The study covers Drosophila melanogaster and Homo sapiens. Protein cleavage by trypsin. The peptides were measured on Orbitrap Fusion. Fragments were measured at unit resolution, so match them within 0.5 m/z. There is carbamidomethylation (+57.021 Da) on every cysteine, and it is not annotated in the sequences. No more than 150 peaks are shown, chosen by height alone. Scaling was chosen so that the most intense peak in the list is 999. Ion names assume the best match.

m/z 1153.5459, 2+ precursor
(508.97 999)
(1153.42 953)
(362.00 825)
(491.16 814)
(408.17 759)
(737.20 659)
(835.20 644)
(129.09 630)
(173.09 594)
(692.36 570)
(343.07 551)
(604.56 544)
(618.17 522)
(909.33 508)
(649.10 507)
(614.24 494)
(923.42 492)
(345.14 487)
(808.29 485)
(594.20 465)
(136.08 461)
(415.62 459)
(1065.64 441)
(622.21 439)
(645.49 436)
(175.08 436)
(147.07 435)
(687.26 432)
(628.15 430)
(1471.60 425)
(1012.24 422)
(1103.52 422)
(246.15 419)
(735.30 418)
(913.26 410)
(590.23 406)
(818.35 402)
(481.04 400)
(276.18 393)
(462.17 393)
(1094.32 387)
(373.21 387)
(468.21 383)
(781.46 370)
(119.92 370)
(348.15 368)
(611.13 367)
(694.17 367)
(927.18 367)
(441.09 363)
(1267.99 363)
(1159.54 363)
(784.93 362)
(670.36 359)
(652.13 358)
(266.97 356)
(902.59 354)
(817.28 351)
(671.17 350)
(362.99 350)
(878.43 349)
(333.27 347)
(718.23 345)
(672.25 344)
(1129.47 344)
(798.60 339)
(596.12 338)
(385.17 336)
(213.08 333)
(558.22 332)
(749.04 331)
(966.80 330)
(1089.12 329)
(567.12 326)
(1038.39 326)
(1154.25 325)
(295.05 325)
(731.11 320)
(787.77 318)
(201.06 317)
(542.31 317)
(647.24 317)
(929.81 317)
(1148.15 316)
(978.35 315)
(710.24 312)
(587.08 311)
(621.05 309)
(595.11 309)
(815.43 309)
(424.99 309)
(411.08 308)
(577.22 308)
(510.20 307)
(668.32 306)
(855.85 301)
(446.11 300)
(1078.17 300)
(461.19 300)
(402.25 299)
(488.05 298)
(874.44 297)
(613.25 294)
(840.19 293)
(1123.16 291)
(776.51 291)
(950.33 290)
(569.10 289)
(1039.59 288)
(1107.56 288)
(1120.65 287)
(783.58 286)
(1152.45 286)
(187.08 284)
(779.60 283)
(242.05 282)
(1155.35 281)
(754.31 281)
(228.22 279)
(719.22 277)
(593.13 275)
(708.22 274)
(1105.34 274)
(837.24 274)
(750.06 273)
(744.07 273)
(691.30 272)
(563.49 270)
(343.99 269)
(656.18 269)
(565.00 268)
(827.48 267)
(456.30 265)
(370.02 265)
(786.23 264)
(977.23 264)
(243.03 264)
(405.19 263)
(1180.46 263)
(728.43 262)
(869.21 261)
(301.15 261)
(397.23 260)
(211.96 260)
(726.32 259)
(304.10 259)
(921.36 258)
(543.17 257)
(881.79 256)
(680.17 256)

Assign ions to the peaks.
147.07 is y1 +K, 246.15 is y2 +V, 462.17 is y4 +ES, 590.23 is y5 +Q, 737.20 is y6 +F, 1012.24 is y8 +DC, 1471.60 is y12, 362.00 is b3 +TLM[Oxidation], 622.21 is b5 +FI, 835.20 is b7 +NV, 718.23 is b6-H2O, 817.28 is b7-H2O, 187.08 is a2, 708.22 is a6, 119.92 is imm. F

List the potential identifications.
1) TLM[Oxidation]FINVSPFQDCFQESVK: secure, 99%

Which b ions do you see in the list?
b3, b5 and b7.

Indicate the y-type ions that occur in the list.
y1, y2, y4, y5, y6, y8 and y12.